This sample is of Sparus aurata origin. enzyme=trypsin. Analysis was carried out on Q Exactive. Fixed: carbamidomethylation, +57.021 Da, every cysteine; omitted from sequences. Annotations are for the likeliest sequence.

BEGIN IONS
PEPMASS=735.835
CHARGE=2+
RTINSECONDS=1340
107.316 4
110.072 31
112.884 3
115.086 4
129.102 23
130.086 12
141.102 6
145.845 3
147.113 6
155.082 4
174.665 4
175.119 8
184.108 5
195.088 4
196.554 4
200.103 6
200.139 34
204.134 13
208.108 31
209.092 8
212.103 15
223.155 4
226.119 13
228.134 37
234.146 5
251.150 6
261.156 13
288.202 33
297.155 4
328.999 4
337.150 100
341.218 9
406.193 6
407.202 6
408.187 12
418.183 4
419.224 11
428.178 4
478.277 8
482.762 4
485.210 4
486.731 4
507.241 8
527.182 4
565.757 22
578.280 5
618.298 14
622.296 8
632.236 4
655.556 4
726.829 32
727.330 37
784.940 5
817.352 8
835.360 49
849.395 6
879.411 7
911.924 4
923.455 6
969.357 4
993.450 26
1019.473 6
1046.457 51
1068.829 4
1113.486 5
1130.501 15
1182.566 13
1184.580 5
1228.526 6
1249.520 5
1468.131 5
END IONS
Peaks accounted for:
m/z 337.150: b(3)-NH3
m/z 1046.457: y(10)
m/z 835.360: y(8)
m/z 727.330: precursor-H2O^2 13C
m/z 726.829: precursor-H2O^2
m/z 208.108: b(2)-H2O
m/z 129.102: y(1)-H2O
m/z 212.103: internal-PN
m/z 618.298: b(6)-H2O
m/z 226.119: b(2)
m/z 204.134: y(2)
m/z 408.187: b(4)-NH3
m/z 130.086: y(1)-NH3
m/z 817.352: y(8)-H2O
m/z 507.241: y(5)
m/z 209.092: b(2)-NH3
m/z 1228.526: y(12)-NH3
m/z 407.202: b(4)-H2O
m/z 147.113: y(1)
m/z 200.103: internal-QA
m/z 406.193: y(4)
m/z 578.280: y(6)
m/z 1249.520: b(12)-H2O
m/z 184.108: internal-PN-CO
m/z 632.236: internal-PCATSD
m/z 297.155: internal-PQA
m/z 418.183: y(8)^2
Match: QPQAPNPCATSDGK - confident, 99%
Molecular formula: C59H95N19O23S; Calculated mass: 1469.6569 Da; Matched intensity: 54%; Cleavages seen: 8 of 13; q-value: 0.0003; Source protein: LDL receptor related protein 1 (LRP1, A0A671UYE3); Protein's organism: Sparus aurata; Measured neutral mass: 1469.655 Da; Order not fixed by the main ion series: Q1-P2, Q3-A4, P5-N6, P7-C8, S11-D12